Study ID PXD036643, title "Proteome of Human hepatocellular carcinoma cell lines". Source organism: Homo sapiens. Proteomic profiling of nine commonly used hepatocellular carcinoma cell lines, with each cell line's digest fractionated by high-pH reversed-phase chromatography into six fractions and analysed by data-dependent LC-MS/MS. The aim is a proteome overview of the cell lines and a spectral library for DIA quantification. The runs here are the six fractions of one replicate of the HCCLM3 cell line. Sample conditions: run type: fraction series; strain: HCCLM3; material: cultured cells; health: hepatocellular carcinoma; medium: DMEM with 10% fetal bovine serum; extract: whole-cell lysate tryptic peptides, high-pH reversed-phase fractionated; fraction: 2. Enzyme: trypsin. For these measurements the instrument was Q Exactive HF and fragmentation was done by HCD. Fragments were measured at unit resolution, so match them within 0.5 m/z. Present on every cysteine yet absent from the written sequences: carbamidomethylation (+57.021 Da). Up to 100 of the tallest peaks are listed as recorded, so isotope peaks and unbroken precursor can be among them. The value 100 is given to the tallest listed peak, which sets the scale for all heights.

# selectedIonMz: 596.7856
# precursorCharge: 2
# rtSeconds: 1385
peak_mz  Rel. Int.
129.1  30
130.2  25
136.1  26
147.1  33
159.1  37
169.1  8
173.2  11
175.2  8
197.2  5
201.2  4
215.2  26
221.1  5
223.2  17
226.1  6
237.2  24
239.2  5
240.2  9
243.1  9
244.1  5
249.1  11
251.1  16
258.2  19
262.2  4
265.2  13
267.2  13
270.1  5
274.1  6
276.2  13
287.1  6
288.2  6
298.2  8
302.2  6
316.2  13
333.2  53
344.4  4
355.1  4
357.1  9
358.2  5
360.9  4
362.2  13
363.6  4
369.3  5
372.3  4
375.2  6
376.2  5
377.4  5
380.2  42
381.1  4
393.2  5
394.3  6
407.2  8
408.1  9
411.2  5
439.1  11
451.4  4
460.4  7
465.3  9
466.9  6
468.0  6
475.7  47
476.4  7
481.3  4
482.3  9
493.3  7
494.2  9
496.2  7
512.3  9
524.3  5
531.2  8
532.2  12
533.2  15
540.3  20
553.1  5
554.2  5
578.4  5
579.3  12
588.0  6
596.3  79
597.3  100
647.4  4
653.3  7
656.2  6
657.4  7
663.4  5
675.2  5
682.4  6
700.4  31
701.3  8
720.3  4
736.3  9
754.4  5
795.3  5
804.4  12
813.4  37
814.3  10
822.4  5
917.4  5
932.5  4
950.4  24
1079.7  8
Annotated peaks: y1 (147.1), y2 (276.2), y3 (439.1), y4 (540.3), y5 (700.4), y6 (813.4), y6^2+ (407.2), y7 (950.4), y7^2+ (475.7), b2 (243.1), b3 (380.2), b4 (493.3), b5 (653.3), b6 (754.4), b7 (917.4), y1-H2O (129.1), y2-H2O (258.2), y7-H2O (932.5), b3-H2O (362.2), a2 (215.2), parent-H2O^2+ (588.0), immonium Y (136.1), b3 M+1 (381.1), y5 M+1 (701.3), y6 M+1 (814.3)
Candidate: LEHLCTYEK (confident, 99%)
Mods: only the fixed ones; Molecular formula: C52H81N13O17S; Theoretical neutral mass: 1191.5594 Da; Intensity explained: 35%; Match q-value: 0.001; Taxon: Homo sapiens